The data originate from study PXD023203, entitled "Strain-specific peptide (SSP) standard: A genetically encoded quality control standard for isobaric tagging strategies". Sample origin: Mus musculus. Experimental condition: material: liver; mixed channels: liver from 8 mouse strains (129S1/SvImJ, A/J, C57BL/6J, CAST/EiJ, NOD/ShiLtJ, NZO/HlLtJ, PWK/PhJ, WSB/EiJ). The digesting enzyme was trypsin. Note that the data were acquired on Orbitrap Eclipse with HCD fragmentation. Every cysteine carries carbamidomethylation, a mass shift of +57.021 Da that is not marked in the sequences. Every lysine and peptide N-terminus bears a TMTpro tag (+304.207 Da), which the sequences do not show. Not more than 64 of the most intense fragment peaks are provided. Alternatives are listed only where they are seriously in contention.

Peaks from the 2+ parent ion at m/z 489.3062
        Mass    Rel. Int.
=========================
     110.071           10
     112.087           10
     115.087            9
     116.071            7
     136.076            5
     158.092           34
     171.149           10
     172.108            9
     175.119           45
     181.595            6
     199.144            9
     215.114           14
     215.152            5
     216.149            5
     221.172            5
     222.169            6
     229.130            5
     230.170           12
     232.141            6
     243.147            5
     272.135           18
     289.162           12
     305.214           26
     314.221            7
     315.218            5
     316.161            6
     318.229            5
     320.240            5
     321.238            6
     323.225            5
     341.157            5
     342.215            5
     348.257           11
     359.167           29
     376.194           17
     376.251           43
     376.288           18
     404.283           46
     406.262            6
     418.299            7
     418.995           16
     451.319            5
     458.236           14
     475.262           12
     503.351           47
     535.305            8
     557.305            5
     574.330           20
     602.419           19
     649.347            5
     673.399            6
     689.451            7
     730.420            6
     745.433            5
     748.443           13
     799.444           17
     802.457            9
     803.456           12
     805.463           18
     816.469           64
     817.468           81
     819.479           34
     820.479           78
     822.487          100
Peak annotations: 112.087 (imm. R-NH3); 158.092 (y1-NH3); 175.119 (y1); 215.114 (y2-NH3); 229.130 (y5-H2O++); 232.141 (y2); 272.135 (y3-NH3); 289.162 (y3); 305.214 (cleaved tag); 359.167 (y4-NH3); 376.194 (y4); 376.288 (a1); 404.283 (b1); 458.236 (y5-NH3); 475.262 (y5); 503.351 (b2); 557.305 (y6-NH3); 574.330 (y6); 602.419 (b3); 689.451 (b4)
Putative peptide: VVVSGGR
Conf.: very strong
Could also be: none found
PTMs: only the fixed ones
Calculated mass: 976.5990 Da
Mass error: -1.2 ppm
Bond coverage: 6 of 6
Protein match: Electron transfer flavoprotein subunit alpha, mitochondrial (Etfa, Q99LC5)
Residues: 217-223
Order not fixed by the main ion series: none